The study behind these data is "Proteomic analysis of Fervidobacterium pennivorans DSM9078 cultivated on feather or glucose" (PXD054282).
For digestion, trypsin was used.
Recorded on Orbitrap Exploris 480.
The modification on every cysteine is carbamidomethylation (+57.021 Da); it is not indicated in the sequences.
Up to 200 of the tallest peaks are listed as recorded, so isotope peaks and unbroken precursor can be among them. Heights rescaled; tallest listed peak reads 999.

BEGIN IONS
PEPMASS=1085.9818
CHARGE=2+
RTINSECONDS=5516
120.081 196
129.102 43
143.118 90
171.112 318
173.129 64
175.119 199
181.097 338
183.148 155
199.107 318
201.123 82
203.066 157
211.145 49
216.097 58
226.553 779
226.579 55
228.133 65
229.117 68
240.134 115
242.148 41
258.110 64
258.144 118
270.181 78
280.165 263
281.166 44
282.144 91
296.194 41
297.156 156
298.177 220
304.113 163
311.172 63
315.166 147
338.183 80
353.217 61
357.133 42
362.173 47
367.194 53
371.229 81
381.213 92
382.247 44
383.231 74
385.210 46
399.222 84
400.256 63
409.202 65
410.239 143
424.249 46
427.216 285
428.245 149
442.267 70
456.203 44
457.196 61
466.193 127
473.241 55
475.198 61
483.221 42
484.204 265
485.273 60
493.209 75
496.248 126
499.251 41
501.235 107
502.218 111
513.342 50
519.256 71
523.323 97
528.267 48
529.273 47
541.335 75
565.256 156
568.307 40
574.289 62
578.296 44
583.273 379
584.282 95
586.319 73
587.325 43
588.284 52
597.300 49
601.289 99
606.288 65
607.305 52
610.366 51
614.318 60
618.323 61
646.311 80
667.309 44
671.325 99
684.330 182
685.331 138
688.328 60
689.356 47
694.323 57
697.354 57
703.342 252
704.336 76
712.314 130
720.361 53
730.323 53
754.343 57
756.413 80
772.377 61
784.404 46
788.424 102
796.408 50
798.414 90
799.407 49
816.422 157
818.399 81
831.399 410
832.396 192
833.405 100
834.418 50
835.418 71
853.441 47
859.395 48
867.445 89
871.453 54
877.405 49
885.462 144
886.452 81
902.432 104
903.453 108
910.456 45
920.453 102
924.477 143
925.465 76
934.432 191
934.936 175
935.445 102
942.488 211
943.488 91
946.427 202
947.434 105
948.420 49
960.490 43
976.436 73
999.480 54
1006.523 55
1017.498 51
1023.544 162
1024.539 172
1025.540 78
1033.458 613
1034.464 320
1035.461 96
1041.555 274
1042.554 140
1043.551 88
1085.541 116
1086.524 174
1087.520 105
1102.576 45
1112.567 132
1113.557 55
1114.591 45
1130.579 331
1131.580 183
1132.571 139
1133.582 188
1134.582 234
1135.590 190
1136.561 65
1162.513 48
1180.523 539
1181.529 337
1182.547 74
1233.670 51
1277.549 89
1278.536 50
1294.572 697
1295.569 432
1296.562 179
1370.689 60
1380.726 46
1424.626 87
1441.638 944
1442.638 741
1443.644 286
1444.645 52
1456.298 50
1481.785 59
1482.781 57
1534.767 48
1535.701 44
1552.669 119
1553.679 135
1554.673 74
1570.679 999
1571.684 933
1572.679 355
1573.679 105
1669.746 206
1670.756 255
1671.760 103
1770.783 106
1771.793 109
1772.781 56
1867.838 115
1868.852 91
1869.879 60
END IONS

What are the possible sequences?
  SDTPTVEFNFSDFTSGTYR	0.99

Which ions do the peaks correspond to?
175.119 [y(1)+]; 338.183 [y(2)+]; 496.248 [y(4)+]; 684.330 [y(6)+]; 831.399 [y(7)+]; 946.427 [y(8)+]; 1033.458 [y(9)+]; 1180.523 [y(10)+]; 1294.572 [y(11)+]; 1441.638 [y(12)+]; 1570.679 [y(13)+]; 1669.746 [y(14)+]; 1770.783 [y(15)+]; 1867.838 [y(16)+]; 934.432 [y(16)++]; 203.066 [b(2)+]; 304.113 [b(3)+]; 502.218 [b(5)+]; 601.289 [b(6)+]; 730.323 [b(7)+]; 667.309 [y(6)-NH3+]; 1162.513 [y(10)-H2O+]; 1277.549 [y(11)-NH3+]; 1424.626 [y(12)-NH3+]; 1552.669 [y(13)-H2O+]; 976.436 [y(17)-NH3++]; 484.204 [b(5)-H2O+]; 712.314 [b(7)-H2O+]; 171.112 [TP-CO internal]; 173.129 [TV-CO internal]; 181.097 [TP-H2O internal]; 199.107 [TP internal]; 201.123 [TV internal]; 229.117 [VE internal]; 280.165 [PTV-H2O internal]; 298.177 [PTV internal]; 399.222 [TPTV internal]; 427.216 [PTVE internal]; 574.289 [PTVEF internal]; 688.328 [PTVEFN internal]; 120.081 [imm F]; 281.166 [PTV-H2O internal 13C]; 685.331 [y(6)+ 13C]; 832.396 [y(7)+ 13C]; 833.405 [y(7)+ 13C2]; 934.936 [y(16)++ 13C]; 935.445 [y(16)++ 13C2]; 947.434 [y(8)+ 13C]; 1034.464 [y(9)+ 13C]; 1035.461 [y(9)+ 13C2]; 1181.529 [y(10)+ 13C]; 1295.569 [y(11)+ 13C]; 1296.562 [y(11)+ 13C2]; 1442.638 [y(12)+ 13C]; 1443.644 [y(12)+ 13C2]; 1444.645 [y(12)+ 13C3]; 1553.679 [y(13)-H2O+ 13C]; 1554.673 [y(13)-H2O+ 13C2]; 1571.684 [y(13)+ 13C]; 1572.679 [y(13)+ 13C2]; 1573.679 [y(13)+ 13C3]; 1670.756 [y(14)+ 13C]; 1671.760 [y(14)+ 13C2]; 1771.793 [y(15)+ 13C]; 1868.852 [y(16)+ 13C]

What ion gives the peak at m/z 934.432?
The m/z 934.432 peak is y(16)++, meaning the last 16 residues (PTVEFNFSDFTSGTYR), charge 2+.

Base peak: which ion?
The identity of the m/z 1570.679 peak is y(13)+: the last 13 residues (EFNFSDFTSGTYR), charge 1+.

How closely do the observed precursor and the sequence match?
The theoretical m/z is 1085.9818, which gives an error of 0.0 ppm.